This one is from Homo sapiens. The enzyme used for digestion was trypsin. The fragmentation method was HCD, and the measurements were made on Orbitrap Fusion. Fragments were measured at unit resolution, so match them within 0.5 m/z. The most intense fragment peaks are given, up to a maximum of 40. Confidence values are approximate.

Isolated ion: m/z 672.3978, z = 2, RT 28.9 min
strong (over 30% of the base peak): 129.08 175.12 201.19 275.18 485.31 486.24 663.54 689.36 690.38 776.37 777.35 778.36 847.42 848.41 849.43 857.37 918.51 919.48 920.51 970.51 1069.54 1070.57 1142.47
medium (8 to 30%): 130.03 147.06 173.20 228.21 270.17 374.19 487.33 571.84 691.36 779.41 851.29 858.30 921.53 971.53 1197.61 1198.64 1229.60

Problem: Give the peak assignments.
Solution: 129.08 [y1-H2O] | 1069.54 [b9] | 275.18 [y2] | 857.37 [b7] | 970.51 [b8] | 663.54 [precursor-H2O++] | 147.06 [y1] | 487.33 [y4] | 971.53 [y8] | 858.30 [b7 isotope] | 374.19 [y3] | 1197.61 [b10]

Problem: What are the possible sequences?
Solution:
* SERELLEIVKK 99%